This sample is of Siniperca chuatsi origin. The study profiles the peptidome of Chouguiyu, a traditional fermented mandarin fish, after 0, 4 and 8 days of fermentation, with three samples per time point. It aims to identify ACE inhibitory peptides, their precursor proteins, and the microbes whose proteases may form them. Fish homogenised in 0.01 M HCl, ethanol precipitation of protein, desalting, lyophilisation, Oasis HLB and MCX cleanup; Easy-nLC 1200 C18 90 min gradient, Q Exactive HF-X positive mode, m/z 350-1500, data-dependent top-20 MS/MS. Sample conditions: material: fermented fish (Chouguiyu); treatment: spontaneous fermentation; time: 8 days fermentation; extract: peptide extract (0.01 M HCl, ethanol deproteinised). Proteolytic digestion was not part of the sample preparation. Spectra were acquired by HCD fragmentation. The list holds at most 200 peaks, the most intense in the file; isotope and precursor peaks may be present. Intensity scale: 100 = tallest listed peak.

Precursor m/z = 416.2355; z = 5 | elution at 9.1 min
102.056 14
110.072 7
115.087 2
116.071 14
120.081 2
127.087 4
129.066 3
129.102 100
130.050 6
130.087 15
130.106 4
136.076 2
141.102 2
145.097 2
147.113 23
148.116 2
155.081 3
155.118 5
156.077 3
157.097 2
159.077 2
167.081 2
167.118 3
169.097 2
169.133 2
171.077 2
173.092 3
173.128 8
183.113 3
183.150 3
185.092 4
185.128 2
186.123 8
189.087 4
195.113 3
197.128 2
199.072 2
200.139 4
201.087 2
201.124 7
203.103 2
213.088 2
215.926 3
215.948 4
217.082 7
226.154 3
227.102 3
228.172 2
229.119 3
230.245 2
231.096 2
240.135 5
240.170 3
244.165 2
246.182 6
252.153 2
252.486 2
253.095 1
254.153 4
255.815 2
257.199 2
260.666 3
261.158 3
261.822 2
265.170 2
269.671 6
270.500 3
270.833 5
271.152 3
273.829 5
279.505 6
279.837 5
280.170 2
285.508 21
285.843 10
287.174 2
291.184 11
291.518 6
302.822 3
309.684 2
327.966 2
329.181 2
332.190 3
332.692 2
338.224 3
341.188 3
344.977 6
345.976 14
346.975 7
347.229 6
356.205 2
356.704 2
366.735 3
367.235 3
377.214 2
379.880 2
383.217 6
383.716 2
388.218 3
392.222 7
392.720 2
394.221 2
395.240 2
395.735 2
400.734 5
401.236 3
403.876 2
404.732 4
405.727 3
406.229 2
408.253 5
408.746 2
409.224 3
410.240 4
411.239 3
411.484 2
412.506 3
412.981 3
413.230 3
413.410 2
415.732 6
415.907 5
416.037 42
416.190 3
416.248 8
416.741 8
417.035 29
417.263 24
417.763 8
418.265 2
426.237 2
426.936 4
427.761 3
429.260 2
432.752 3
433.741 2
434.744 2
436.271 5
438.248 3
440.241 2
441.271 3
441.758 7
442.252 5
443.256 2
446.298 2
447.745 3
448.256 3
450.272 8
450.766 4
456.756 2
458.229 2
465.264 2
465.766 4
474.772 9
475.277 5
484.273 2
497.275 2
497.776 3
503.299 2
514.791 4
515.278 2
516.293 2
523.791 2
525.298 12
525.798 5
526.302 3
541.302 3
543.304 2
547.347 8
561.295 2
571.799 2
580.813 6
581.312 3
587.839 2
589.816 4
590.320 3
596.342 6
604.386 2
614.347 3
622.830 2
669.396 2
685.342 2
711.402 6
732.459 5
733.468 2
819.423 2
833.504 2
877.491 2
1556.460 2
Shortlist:
- KKEGGKATVETDTGKTVTVK, high, 99%
Mods: none; Share of listed intensity explained: 40%; Cleavages seen: 13 of 19; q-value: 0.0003; Observed mass: 2076.141 Da; Order taken from the database: E3-T8
Matched peaks:
102.06 Imm-E
129.10 b2++
130.09 y1-NH3
145.10 int(AT-CO)
147.11 y1
148.12 y1 13C
155.08 int(AT-H2O)
159.08 int(TG)
173.09 int(AT)
173.13 int(TV-CO)
183.11 int(TV-H2O)
186.12 int(GK)
189.09 int(TD-CO)
199.07 int(TD-H2O)
200.14 int(KA)
201.12 int(TV)
203.10 int(ET-CO)
213.09 int(ET-H2O)
217.08 int(TD)
228.17 y2-H2O
229.12 int(VE)
231.10 int(ET)
240.17 b2-NH3
246.18 y2
257.20 b2
265.17 y5-H2O++
287.17 int(TGK)
338.22 y6++
347.23 y3
366.74 y7++
377.21 b11+++
388.22 int(TGKT)
392.22 b8-NH3++
392.72 b8-NH3++ 13C
400.73 b8++
401.24 b8++ 13C
408.25 y8-H2O++
408.75 y8-NH3++
426.24 b4-NH3
441.76 b9-NH3++
446.30 y4
450.27 b9++
465.77 y9-H2O++
474.77 y9++
475.28 y9++ 13C
514.79 b10++
516.29 y10-H2O++
525.30 y10++
525.80 y10++ 13C
526.30 y10++ 13C2
547.35 y5
580.81 y11-H2O++
581.31 y11-H2O++ 13C
589.82 y11++
590.32 y11++ 13C
622.83 b12++
732.46 y7
733.47 y7 13C
833.50 y8